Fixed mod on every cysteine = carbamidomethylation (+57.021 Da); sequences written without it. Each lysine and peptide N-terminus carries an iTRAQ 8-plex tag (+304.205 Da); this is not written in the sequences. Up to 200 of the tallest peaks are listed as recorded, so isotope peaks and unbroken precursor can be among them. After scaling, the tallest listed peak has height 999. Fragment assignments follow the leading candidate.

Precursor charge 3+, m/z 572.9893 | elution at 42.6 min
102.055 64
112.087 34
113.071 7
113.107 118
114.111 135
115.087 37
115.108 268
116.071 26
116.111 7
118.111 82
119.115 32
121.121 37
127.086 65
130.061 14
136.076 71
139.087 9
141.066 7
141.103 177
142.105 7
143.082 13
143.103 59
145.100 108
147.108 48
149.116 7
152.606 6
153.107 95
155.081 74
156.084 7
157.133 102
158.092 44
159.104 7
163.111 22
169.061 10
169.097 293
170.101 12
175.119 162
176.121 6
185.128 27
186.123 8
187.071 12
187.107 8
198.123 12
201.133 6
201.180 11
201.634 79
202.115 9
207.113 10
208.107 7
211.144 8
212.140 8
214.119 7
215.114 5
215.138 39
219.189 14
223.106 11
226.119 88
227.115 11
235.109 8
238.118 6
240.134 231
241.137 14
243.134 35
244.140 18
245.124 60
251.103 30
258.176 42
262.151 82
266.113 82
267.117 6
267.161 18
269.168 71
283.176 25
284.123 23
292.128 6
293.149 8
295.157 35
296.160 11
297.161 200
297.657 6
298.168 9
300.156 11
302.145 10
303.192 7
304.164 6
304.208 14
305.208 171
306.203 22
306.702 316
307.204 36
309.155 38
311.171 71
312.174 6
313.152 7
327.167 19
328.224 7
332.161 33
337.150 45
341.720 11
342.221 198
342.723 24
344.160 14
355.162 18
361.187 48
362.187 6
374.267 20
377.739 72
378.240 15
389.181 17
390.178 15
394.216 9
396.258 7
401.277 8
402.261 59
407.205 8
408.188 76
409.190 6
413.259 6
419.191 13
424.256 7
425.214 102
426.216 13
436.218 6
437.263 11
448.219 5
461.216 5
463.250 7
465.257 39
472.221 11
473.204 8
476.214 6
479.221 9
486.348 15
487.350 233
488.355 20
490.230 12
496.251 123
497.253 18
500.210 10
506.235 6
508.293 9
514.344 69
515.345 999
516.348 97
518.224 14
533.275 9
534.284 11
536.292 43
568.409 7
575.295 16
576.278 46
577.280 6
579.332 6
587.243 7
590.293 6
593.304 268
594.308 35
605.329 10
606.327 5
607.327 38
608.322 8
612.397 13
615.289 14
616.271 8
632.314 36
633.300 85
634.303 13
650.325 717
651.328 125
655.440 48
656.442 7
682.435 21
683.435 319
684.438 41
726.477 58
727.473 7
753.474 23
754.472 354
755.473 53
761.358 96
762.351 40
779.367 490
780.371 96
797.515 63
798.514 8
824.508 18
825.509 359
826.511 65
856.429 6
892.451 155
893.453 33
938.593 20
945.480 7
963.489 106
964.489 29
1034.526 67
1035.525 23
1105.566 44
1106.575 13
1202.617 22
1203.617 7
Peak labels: 515.345 (b2); 650.325 (y6); 779.367 (y7); 825.509 (b6); 754.472 (b5); 683.435 (b4); 169.097 (int PA); 593.304 (y5); 115.108 (reporter); 487.350 (a2); 240.134 (int PAA); 141.103 (int PA-CO); 175.119 (y1); 892.451 (y8); 114.111 (reporter); 651.328 (y6 iso1); 496.251 (y4); 113.107 (reporter); 963.489 (y9); 157.133 (int AI-CO); 425.214 (y3); 516.348 (b2 iso1); 761.358 (y7-H2O); 780.371 (y7 iso1); 226.119 (int GPA); 633.300 (y6-NH3); 262.151 (y2); 118.111 (reporter); 266.113 (int EGP-H2O); 408.188 (y3-NH3); 155.081 (int GP); 136.076 (Y immonium); 311.171 (int PAAA); 1034.526 (y10); 826.511 (b6 iso1); 127.086 (int GP-CO); 102.055 (E immonium); 797.515 (a6); 245.124 (y2-NH3); 402.261 (b1); 726.477 (a5); 755.473 (b5 iso1); 655.440 (a4); 576.278 (y5-NH3); 158.092 (y1-NH3); 1105.566 (y11); 684.438 (b4 iso1); 215.138 (int IE-CO); 121.121 (reporter); 115.087 (int AA-CO); 632.314 (y6-H2O); 594.308 (y5 iso1); 243.134 (int IE); 112.087 (R-NH3 immonium); 893.453 (y8 iso1); 332.161 (int PAY); 119.115 (reporter); 251.103 (int YS); 964.489 (y9 iso1); 185.128 (int AI); 284.123 (int EGP); 1035.525 (y10 iso1); 1202.617 (y12); 488.355 (a2 iso1); 374.267 (a1); 938.593 (b7); 497.253 (y4 iso1); 244.140 (y2-H2O); 355.162 (int EGPA); 389.181 (int GPAY); 575.295 (y5-H2O); 241.137 (int PAA iso1); 612.397 (b3); 419.191 (int PAYS); 1106.575 (y11 iso1); 143.082 (int AA); 426.216 (y3 iso1); 634.303 (y6-NH3 iso1); 187.071 (int EG); 170.101 (int PA iso1); 300.156 (int IEG); 223.106 (int YS-CO); 207.113 (int AY-CO); 169.061 (int EG-H2O); 479.221 (y4-NH3); 798.514 (a6 iso1); 211.144 (int LP); 407.205 (y3-H2O); 235.109 (int AY); 945.480 (y9-H2O); 424.256 (int PAAAI); 214.119 (int AAA); 156.084 (int GP iso1); 656.442 (a4 iso1); 1203.617 (y12 iso1); 116.111 (reporter); 142.105 (int PA-CO iso1); 312.174 (int PAAA iso1); 176.121 (y1 iso1); 409.190 (y3-NH3 iso1); 267.117 (int EGP-H2O iso1); 577.280 (y5-NH3 iso1)
Leading candidate: PLPAAAIEGPAYSR (99%)
Explained intensity: 76% | Cleavages seen: 13 of 13 | Order not shown by the fragments: none

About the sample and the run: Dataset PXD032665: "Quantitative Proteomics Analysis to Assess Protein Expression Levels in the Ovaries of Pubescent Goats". Origin (species): Capra hircus. Sample conditions: strain: Anhui white goat; material: ovary; itraq mix: prepubertal and pubertal ovaries. For digestion, trypsin was used. Note that the instrument was Q Exactive HF.